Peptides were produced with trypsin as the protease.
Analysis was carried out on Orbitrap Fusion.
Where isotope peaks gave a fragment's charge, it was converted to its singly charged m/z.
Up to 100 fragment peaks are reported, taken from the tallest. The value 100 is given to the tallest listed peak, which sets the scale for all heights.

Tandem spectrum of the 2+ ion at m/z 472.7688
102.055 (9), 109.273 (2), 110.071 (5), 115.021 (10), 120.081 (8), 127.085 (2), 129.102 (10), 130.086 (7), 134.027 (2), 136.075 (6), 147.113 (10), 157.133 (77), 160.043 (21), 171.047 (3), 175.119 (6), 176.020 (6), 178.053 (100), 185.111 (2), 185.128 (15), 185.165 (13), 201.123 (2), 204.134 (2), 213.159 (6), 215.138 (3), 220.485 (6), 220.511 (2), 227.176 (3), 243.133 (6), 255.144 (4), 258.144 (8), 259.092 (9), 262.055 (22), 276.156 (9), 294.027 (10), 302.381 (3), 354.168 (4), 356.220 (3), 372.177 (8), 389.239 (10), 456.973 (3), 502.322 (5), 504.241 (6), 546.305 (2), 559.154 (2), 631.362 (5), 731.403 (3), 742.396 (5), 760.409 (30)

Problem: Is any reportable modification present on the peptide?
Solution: No, none.

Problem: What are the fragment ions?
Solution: 147.11 (y1 +K) | 276.16 (y2 +E) | 389.24 (y3 +L) | 502.32 (y4 +I) | 631.36 (y5 +E) | 760.41 (y6 +E) | 185.13 (b2 +AI) | 129.10 (y1-H2O) | 130.09 (y1-NH3) | 258.14 (y2-H2O) | 742.40 (y6-H2O) | 157.13 (a2) | 354.17 (internal IEE-H2O) | 356.22 (internal EIL) | 372.18 (internal IEE) | 102.06 (immonium E)

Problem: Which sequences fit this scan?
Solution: AIEEILEK
How sure: high
Other candidates: none close

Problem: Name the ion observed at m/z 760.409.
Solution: The peak at m/z 760.409 is y6: the last 6 residues (EEILEK), charge 1+.

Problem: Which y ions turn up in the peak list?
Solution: y1, y2, y3, y4, y5 and y6.

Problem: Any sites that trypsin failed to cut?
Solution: It has none.